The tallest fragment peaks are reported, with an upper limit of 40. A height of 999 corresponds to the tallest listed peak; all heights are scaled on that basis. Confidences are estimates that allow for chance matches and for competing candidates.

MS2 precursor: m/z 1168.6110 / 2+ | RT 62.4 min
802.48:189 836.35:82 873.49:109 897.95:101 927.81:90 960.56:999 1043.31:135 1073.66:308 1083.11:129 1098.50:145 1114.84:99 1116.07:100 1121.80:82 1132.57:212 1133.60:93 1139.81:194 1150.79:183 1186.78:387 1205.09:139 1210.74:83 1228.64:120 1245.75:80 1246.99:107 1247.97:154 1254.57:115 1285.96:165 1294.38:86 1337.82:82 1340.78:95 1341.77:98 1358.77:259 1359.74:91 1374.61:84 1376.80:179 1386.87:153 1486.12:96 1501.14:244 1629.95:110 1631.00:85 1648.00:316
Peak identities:
y7	802.48
b8	836.35
y8	873.49
y9	960.56
y10	1073.66
b11-H2O	1132.57
y11	1186.78
b12-H2O	1245.75
y12	1285.96
b13-H2O	1358.77
b13	1376.80
y13	1386.87
b16-H2O or y15-H2O	1629.95
y15	1648.00
First choice: GSTTQDVFNTVLISALQVEEGK (confidence 0.90)
Molecular formula: C101H166N26O37
Monoisotopic mass: 2335.1907 Da
Matched intensity: 54%
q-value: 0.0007
Observed mass: 2335.207 Da
Order taken from the database: G1-V7, L16-K22

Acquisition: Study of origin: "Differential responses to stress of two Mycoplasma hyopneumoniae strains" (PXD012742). The study covers Mesomycoplasma hyopneumoniae J and Mesomycoplasma hyopneumoniae 7448. The study compares proteome responses to heat and oxidative stress between a pathogenic (7448) and a non-pathogenic (J) strain of Mycoplasma hyopneumoniae. Cultures of each strain were grown under control or stress conditions, with biological replicates each analysed twice by LC-MS/MS. Experimental condition: strain: 7448; treatment: control (no stress). Enzyme used for proteolysis: trypsin. MS instrument: LTQ Orbitrap Elite | fragmentation: CID. Expect fragment mass errors of up to 0.5 m/z.